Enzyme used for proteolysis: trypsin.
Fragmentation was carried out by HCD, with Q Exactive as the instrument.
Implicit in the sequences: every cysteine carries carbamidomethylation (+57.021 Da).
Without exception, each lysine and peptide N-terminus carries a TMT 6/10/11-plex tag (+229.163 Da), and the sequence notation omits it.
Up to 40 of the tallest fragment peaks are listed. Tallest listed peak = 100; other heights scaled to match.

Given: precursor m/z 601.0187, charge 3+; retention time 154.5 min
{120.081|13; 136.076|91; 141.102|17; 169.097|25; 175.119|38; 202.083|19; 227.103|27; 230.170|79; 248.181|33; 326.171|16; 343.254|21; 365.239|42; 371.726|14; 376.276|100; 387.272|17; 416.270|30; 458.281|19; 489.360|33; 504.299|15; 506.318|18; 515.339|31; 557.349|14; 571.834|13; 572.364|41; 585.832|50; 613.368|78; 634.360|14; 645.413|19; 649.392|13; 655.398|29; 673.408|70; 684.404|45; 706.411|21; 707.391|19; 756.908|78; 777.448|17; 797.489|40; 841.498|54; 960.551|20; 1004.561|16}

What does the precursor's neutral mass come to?
From (m/z − 1.00728) × 3 we get 1800.034 Da.

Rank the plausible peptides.
SVVGTPAYLAPEVLR
Reliability: 99%

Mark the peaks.
175.119 is y1, 387.272 is y3, 613.368 is y5, 684.404 is y6, 797.489 is y7, 960.551 is y8, 416.270 is b2, 515.339 is b3, 572.364 is b4, 673.408 is b5, 841.498 is b7, 1004.561 is b8, 655.398 is b5-18, 645.413 is a5, 141.102 is int(PA-28), 169.097 is int(PA), 227.103 is int(PE), 326.171 is int(PEV), 136.076 is immonium Y, 230.170 is whole tag

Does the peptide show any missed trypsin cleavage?
No.